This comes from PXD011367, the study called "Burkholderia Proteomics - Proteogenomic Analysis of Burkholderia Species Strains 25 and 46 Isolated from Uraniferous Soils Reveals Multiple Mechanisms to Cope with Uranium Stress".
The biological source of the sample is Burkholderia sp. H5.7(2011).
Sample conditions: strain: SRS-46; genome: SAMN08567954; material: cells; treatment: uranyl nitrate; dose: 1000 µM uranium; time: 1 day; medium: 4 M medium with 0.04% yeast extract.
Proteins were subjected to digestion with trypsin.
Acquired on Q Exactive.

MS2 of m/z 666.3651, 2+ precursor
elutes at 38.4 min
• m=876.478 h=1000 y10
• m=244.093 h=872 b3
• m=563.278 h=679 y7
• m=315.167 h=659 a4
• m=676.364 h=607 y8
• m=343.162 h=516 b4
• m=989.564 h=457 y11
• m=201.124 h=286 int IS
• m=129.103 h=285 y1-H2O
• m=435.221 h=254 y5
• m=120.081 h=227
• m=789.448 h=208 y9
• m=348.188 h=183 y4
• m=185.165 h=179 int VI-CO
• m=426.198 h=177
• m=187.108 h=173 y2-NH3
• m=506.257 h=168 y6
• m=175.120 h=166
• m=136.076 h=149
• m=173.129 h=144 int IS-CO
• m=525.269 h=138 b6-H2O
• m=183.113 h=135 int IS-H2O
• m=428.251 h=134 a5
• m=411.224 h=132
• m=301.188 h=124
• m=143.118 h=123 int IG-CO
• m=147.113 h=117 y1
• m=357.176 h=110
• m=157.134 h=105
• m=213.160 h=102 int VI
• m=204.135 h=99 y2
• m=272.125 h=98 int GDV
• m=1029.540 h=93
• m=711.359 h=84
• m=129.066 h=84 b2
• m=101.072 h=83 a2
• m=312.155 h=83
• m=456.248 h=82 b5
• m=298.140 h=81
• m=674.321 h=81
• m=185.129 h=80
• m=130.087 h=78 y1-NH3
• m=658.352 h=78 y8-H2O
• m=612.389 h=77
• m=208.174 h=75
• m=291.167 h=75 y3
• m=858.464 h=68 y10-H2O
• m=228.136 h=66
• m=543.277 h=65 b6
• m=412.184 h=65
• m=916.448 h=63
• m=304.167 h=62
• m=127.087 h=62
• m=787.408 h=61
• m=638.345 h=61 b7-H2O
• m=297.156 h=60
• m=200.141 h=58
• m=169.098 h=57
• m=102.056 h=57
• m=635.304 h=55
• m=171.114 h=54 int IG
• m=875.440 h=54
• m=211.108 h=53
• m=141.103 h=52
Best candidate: AGDVISIIGASGSGK (near certain, 99%)
Calculated mass: 1330.7092 Da
Error: +4.8 ppm
Intensity explained: 76%
Precursor neutral mass: 1330.716 Da